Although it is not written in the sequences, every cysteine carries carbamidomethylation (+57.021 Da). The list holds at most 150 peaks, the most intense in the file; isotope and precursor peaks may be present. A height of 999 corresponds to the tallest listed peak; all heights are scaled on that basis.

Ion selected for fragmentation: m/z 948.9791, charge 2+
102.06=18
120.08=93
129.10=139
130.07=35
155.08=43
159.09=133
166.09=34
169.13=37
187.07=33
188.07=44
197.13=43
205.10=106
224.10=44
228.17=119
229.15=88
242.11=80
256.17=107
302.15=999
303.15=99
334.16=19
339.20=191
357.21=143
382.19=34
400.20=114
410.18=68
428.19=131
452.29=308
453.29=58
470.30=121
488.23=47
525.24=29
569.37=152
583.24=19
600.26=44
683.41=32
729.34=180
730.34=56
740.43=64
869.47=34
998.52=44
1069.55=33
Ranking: {"LSRIVNGEEAVPGSWPW": 0.99}
Modified residues: none
Calculated mass: 1895.9530 Da
Error: -4.9 ppm
Explained intensity: 62%
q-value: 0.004
From protein: Chymotrypsinogen A (P00766)
Position in protein: 13-29
Precursor neutral mass: 1895.944 Da
Order not fixed by the main ion series: L1-I4, P12-S14
Assignments:
imm(E): 102.06
imm(W): 159.09
y1: 205.10
PGS-18 internal: 224.10
PGS internal: 242.11
y2: 302.15
y2 iso1: 303.15
b4-18: 452.29
b4-18 iso1: 453.29
b4: 470.30
y3: 488.23
b5: 569.37
b6: 683.41
y6: 729.34
y6 iso1: 730.34
b7: 740.43
b8: 869.47
b9: 998.52
b10: 1069.55

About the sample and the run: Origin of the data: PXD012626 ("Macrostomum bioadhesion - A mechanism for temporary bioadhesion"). The sample derives from Macrostomum lignano. Experimental condition: strain: DV1; material: adhesive footprints. Proteolysis: chymotrypsin. Instrument used: Q Exactive. Fragmentation used: HCD.